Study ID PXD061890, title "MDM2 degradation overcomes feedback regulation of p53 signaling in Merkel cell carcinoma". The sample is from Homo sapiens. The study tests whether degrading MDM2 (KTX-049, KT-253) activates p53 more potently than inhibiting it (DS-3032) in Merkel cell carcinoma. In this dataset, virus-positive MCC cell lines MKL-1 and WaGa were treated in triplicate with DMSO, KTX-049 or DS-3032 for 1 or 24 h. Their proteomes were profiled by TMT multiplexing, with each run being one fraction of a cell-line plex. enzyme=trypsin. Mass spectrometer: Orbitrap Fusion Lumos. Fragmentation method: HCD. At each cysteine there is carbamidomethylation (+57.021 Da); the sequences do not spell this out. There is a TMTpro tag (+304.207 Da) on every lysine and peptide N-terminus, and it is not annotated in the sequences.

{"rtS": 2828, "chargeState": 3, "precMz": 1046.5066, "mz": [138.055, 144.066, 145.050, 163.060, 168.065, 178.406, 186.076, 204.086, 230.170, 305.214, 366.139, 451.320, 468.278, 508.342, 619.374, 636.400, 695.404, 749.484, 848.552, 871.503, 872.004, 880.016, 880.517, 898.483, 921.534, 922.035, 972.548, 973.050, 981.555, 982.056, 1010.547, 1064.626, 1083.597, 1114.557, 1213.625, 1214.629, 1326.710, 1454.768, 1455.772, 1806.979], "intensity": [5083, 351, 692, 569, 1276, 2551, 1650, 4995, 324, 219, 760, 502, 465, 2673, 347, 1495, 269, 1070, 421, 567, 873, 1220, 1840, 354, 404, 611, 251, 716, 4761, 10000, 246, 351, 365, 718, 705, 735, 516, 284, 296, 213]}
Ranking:
1. YN[Glycan:HexNAc2Hex6]LSEVLQGK, 0.90
Mods: an N-glycan of composition HexNAc2Hex6 on N2
Intensity explained: 77%
Backbone bonds with an ion: 7 of 9
Neutral mass: 3136.498 Da
Order taken from the database: N2-L3, S4-E5
Interpreted peaks: oxonium HexNAc fragment 138.06; oxonium HexNAc fragment 144.07; oxonium HexNAc-2H2O 168.07; oxonium HexNAc-H2O 186.08; oxonium HexNAc 204.09; cleaved tag 305.21; oxonium HexHexNAc 366.14; y1 451.32; b1 468.28; y2 508.34; y3-17 619.37; y3 636.40; b3 695.40; y4 749.48; y5 848.55; Y0^2 880.02; Y0^2 13C 880.52; Y1^2 981.56; Y1^2 13C 982.06; b6 1010.55; y7 1064.63